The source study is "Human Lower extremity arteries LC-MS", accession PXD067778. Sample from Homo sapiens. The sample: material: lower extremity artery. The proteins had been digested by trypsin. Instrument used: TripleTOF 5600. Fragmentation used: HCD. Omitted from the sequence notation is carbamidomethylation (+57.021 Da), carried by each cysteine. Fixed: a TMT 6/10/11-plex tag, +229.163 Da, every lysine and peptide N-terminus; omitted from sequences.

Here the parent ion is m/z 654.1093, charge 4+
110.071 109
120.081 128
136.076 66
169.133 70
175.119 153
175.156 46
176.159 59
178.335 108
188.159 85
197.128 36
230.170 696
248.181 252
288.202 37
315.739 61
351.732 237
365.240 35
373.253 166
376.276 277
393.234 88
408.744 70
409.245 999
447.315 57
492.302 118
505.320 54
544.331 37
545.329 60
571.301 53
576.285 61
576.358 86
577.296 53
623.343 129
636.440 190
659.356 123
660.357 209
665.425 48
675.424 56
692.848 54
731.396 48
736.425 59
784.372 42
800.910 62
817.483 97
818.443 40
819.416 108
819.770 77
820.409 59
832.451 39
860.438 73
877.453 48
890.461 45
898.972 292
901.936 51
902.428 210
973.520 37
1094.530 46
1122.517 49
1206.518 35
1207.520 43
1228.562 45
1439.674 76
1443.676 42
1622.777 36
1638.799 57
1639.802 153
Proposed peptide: KDDPVTNLNNAFEVAEK with a sodium ion in place of a proton (+21.982 Da) (unlocalised)
Est. probability: 90%
Protein match: Alpha-actinin-4 (ACTN4, O43707) | Observed mass: 2612.408 Da
Assigned peaks:
110.071 109 ?
120.081 128 Imm-F
136.076 66 ?
169.133 70 ?
175.119 153 ?
175.156 46 ?
176.159 59 ?
178.335 108 ?
188.159 85 ?
197.128 36 ?
230.170 696 cleaved tag
248.181 252 ?
288.202 37 ?
315.739 61 ?
351.732 237 b2^2
365.240 35 ?
373.253 166 ?
376.276 277 y1
393.234 88 ?
408.744 70 ?
409.245 999 b3^2
447.315 57 ?
492.302 118 ?
505.320 54 y2
544.331 37 ?
545.329 60 ?
571.301 53 ?
576.285 61 ?
576.358 86 y3
577.296 53 ?
623.343 129 ?
636.440 190 ?
659.356 123 ?
660.357 209 ?
665.425 48 ?
675.424 56 y4
692.848 54 ?
731.396 48 ?
736.425 59 ?
784.372 42 ?
800.910 62 y12^2
817.483 97 b3
818.443 40 ?
819.416 108 ?
819.770 77 ?
820.409 59 ?
832.451 39 ?
860.438 73 ?
877.453 48 ?
890.461 45 y14-NH3^2
898.972 292 y14^2
901.936 51 ?
902.428 210 ?
973.520 37 y6
1094.530 46 ?
1122.517 49 ?
1206.518 35 ?
1207.520 43 ?
1228.562 45 ?
1439.674 76 ?
1443.676 42 ?
1622.777 36 ?
1638.799 57 ?
1639.802 153 ?